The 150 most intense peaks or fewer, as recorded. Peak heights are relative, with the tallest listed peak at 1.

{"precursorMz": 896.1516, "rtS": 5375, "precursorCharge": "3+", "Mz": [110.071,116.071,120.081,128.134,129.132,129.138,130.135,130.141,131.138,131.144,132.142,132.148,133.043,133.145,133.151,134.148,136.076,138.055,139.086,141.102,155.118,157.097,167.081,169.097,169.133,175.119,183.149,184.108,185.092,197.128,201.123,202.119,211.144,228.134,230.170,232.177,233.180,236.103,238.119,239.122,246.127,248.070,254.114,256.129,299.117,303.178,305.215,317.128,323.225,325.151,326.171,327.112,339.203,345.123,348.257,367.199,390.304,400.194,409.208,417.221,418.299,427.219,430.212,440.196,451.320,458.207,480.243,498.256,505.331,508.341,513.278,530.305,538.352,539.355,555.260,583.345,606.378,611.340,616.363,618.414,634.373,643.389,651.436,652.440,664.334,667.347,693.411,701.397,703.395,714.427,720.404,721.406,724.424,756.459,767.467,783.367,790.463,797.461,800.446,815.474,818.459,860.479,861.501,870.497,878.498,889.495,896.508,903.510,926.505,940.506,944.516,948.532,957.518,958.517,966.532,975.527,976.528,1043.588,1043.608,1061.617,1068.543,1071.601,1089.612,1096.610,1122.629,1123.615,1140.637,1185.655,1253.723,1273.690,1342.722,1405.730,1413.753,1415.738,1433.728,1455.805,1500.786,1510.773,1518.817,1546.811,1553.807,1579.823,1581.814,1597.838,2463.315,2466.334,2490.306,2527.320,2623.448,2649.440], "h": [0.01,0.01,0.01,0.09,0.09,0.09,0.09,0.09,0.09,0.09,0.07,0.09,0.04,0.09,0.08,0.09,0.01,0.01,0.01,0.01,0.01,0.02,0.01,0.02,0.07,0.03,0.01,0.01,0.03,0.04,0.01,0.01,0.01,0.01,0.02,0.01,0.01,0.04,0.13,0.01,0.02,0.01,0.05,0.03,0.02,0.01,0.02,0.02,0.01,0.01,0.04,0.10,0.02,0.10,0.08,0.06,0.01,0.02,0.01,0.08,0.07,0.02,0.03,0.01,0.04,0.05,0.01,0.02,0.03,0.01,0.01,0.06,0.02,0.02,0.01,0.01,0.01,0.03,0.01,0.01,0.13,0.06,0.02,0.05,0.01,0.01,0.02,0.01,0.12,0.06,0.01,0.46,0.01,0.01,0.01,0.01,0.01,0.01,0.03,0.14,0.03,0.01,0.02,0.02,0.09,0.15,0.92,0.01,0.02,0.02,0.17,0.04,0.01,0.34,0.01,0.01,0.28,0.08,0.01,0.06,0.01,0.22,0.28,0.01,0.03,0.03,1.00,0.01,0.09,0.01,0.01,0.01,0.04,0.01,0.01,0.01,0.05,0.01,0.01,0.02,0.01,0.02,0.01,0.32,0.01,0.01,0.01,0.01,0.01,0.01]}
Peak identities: y1 (175.119) | y2 (303.178) | y3 (417.221) | y4 (530.305) | y5 (643.389) | y6 (714.427) | y7 (815.474) | y8 (944.516) | y9 (1043.588) | y10 (1140.637) | y11 (1253.723) | y12 (1413.753) | y13 (1500.786) | y14 (1597.838) | b1 (418.299) | b2 (505.331) | b3 (634.373) | b4 (721.406) | b5 (818.459) | b6 (889.495) | b7 (976.528) | b8 (1089.612) | b10 (1273.690) | b11 (1433.728) | b12 (1546.811) | y3-17 (400.194) | y4-17 (513.278) | y7-18 (797.461) | y8-18 (926.505) | y10-18 (1122.629) | y10-17 (1123.615) | y14-18 (1579.823) | b3-18 (616.363) | b4-18 (703.395) | b5-18 (800.446) | b7-18 (958.517) | b8-18 (1071.601) | a1 (390.304) | a3 (606.378) | a4 (693.411) | a5 (790.463) | a6 (861.501) | a7 (948.532) | a8 (1061.617) | a11 (1405.730) | a12 (1518.817) | internal PA-28 (141.102) | internal SP-28 (157.097) | internal SP-18 (167.081) | internal PA (169.097) | internal PV-28 (169.133) | internal LP-28 (183.149) | internal SP (185.092) | internal PV (197.128) | internal SL (201.123) | internal LP (211.144) | internal IN (228.134) | internal SPA-18 (238.119) | internal SC(+57.02) (248.070) | internal SPA (256.129) | internal PVE (326.171) | internal PSC(+57.02)-18 (327.112) | internal PSC(+57.02) (345.123) | internal PVET (427.219) | internal LPSC(+57.02) (458.207) | internal PVETA (498.256) | internal PSC(+57.02)LP (555.260) | internal PVETAL (611.340) | immonium C(cam) (133.043) | tag ion (305.215) | reporter (128.134) | reporter (129.132) | reporter (129.138) | reporter (130.135) | reporter (130.141) | reporter (131.138) | reporter (131.144) | reporter (132.142) | reporter (132.148) | reporter (133.145) | reporter (133.151) | reporter (134.148) | internal SPA-18+i (239.122)
Proposed sequence: (+304.21)-LSESPASLPSC(+57.02)LPVETALINQR (prob. 0.99)
Intensity explained: 77%
Backbone bonds with an ion: 21 of 21
Protein: Autophagy related 2A (Atg2a, A0A8I6A310)
Protein's organism: Rattus norvegicus
Order not fixed by the main ion series: none

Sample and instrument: Species sampled: Rattus norvegicus. Recorded for this sample: material: hippocampus; time: aged (70 weeks old at start); tmt mix: ethanol gavage and water gavage rats; fraction: 3. Digestion was done with trypsin. Acquisition instrument: Q Exactive HF.